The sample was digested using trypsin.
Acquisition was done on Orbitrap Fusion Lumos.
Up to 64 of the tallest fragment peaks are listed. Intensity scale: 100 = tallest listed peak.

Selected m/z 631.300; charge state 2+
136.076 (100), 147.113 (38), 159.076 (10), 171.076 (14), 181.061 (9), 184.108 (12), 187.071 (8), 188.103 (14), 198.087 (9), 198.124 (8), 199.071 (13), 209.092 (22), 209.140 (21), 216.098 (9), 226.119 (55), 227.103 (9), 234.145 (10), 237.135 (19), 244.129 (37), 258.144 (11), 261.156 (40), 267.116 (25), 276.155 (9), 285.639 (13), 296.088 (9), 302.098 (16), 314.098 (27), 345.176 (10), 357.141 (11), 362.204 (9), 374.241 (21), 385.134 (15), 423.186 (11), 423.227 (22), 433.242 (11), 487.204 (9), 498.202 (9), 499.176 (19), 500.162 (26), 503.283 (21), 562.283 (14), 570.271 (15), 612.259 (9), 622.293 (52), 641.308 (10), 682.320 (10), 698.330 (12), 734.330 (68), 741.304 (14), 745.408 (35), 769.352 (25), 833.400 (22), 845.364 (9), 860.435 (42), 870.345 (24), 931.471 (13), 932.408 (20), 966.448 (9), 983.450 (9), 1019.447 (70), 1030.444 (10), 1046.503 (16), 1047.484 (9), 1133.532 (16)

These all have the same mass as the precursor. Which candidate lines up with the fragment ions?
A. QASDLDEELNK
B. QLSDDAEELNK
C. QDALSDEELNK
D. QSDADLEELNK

D (QSDADLEELNK). Count the b and y ions that match: 6 for A, 5 for B, 5 for C and 10 for D.

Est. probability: 99%
Fragment annotation:
* 147.113 = y1
* 261.156 = y2
* 374.241 = y3
* 503.283 = y4
* 745.408 = y6
* 860.435 = y7
* 931.471 = y8
* 1046.503 = y9
* 1133.532 = y10
* 216.098 = b2
* 244.129 = y2-NH3
* 198.087 = b2-H2O
* 199.071 = b2-NH3
* 314.098 = b3-NH3
* 385.134 = b4-NH3
* 499.176 = b5-H2O
* 500.162 = b5-NH3
* 612.259 = b6-H2O
* 741.304 = b7-H2O
* 870.345 = b8-H2O
* 188.103 = a2
* 622.293 = parent-H2O(2+)
* 302.098 = DAD internal
* 487.204 = DLEE internal
Looks chimeric with: DKSYSC(cam)VFEK, 2+, precursor 631.79. Ions: y2 276.155, y3 423.227, y5 682.320, y6 769.352, y8 1019.447